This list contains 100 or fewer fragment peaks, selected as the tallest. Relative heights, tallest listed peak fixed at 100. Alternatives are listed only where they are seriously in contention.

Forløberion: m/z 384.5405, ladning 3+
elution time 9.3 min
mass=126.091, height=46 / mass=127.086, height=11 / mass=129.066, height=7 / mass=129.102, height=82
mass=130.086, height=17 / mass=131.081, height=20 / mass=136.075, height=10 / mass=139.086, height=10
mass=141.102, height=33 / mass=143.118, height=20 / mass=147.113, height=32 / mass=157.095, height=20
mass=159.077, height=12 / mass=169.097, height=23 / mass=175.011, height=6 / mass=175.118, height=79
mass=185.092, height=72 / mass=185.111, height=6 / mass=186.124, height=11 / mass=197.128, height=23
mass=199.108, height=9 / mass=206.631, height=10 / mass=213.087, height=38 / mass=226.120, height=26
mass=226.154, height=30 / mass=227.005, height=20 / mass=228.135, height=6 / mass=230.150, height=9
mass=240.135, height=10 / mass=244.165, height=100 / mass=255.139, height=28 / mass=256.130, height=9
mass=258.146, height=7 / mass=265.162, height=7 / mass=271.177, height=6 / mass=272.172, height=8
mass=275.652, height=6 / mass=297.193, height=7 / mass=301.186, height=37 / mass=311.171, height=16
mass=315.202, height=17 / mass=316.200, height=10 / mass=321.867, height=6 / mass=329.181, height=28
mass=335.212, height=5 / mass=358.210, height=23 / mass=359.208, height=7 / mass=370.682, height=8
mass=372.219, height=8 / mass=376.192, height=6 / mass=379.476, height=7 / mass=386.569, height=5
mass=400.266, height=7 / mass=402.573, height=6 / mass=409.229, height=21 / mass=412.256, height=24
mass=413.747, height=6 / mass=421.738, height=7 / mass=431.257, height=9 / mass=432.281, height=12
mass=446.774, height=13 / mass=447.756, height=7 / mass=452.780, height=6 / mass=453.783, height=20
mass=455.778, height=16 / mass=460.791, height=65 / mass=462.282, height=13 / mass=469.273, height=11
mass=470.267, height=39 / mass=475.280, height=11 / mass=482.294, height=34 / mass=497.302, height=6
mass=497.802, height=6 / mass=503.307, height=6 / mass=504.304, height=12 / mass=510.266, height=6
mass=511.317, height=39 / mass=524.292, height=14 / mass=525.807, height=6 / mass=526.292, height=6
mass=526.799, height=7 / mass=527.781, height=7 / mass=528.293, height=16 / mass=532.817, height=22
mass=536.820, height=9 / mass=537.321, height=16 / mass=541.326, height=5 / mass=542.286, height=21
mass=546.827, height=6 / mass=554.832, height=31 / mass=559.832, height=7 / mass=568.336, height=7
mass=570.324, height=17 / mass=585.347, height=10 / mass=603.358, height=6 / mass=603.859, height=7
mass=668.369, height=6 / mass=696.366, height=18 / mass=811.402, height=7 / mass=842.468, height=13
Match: PDPSK(cam)SAPAPK
Conf.: 75%
Neutral mass: 1150.600 Da
Fragment matches: y(1)-H2O = 129.102 | y(1)-NH3 = 130.086 | y(1) = 147.113 | a(2) = 185.092 | y(4)²⁺ = 206.631 | b(2) = 213.087 | y(2)-H2O = 226.154 | internal-APA = 240.135 | y(2) = 244.165 | internal-SAP = 256.130 | y(3)-H2O = 297.193 | y(3) = 315.202 | b(7)²⁺ = 370.682 | y(4) = 412.256 | y(8)²⁺ = 421.738 | y(9)²⁺ = 470.267 | y(10)²⁺ = 527.781 | y(6) = 570.324 | y(8) = 842.468

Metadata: Species sampled: Homo sapiens. Experimental condition: treatment: bait: KAT6A-P300 fusion. Peptides were produced with trypsin as the protease. MS2 spectra: HCD, acquired on Orbitrap Exploris 480.